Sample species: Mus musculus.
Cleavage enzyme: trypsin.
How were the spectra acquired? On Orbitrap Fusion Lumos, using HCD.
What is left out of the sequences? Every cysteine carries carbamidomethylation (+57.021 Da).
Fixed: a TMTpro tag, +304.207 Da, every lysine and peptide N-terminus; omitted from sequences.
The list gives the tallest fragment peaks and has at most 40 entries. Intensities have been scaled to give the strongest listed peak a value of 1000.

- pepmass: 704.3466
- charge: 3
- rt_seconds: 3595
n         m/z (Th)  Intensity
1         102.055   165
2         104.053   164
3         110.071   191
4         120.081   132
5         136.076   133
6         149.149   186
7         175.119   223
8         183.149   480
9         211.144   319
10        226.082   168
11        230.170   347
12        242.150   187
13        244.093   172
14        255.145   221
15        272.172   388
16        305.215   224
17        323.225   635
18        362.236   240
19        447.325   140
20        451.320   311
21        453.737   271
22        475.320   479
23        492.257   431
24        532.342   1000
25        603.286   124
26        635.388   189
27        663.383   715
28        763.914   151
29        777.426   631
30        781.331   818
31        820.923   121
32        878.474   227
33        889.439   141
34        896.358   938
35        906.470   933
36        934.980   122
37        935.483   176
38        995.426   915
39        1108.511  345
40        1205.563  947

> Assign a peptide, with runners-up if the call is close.
GIGMNEPLVDCEGYPR, firm, 99%

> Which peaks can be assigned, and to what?
175.119 = y1 | 272.172 = y2 | 492.257 = y4 | 781.331 = y6 | 896.358 = y7 | 995.426 = y8 | 1108.511 = y9 | 1205.563 = y10 | 603.286 = y10++ | 362.236 = b1 | 475.320 = b2 | 532.342 = b3 | 663.383 = b4 | 777.426 = b5 | 906.470 = b6 | 255.145 = y2-NH3 | 889.439 = b6-NH3 | 447.325 = a2 | 635.388 = a4 | 878.474 = a6 | 183.149 = internal PL-CO | 211.144 = internal PL | 226.082 = internal NE-H2O | 244.093 = internal NE | 102.055 = immonium E | 104.053 = immonium M | 136.076 = immonium Y | 305.215 = whole tag

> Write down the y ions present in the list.
y1, y2, y4, y6, y7, y8, y9 and y10.

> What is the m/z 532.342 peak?
m/z 532.342, ion b3, the first 3 residues (GIG), charge 1+.

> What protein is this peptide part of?
26S proteasome non-ATPase regulatory subunit 9 (Psmd9, Q9CR00), residues 49 to 64.